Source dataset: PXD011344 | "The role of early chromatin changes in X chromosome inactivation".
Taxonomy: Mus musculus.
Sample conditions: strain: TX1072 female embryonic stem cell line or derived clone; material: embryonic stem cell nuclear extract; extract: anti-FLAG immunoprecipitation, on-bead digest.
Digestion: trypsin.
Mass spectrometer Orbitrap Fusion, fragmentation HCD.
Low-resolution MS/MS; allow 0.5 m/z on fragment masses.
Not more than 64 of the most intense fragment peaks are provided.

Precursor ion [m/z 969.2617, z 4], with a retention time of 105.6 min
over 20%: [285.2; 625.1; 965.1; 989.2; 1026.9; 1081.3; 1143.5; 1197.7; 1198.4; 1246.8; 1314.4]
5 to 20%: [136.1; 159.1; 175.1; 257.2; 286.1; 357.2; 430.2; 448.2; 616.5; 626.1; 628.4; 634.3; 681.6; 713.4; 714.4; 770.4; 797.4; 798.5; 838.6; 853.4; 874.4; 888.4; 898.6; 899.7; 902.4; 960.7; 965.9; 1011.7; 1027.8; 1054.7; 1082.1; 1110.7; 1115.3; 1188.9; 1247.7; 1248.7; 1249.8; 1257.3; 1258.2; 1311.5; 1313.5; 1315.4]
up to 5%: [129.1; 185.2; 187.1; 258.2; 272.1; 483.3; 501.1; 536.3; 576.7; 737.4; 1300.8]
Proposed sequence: HFYWYLTNEGIQYLRDYLHLPPEIVPATLRR
Match confidence: secure
Molecular formula: C184H269N47O46; Intensity explained: 57%; Bond coverage: 17 of 30; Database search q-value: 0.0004; Measured neutral mass: 3873.018 Da; Order not shown by the fragments: H1-F2, N8-E9, I11-D16, Y17-L18, E23-V25, T28-R30
Fragment annotation: 1197.7: y29^3, 625.1: y11^2, 965.1: parent-H2O^4, 285.2: b2, 1081.3: y27^3, 1026.9: y26^3, 989.2: y25^3, 1257.3: b19^2, 257.2: a2, 1011.7: b7, 1188.9: b18^2, 713.4: y6, 874.4: y22^3, 1110.7: b27^3, 430.2: b3-H2O, 616.5: y5, 838.6: b19^3, 175.1: y1, 448.2: b3, 888.4: y15^2, 1054.7: y9, 136.1: immonium Y, 714.4: y6 M+1, 1311.5: b10, 159.1: immonium W, 634.3: b4, 681.6: y12^2, 357.2: y6^2, 797.4: b5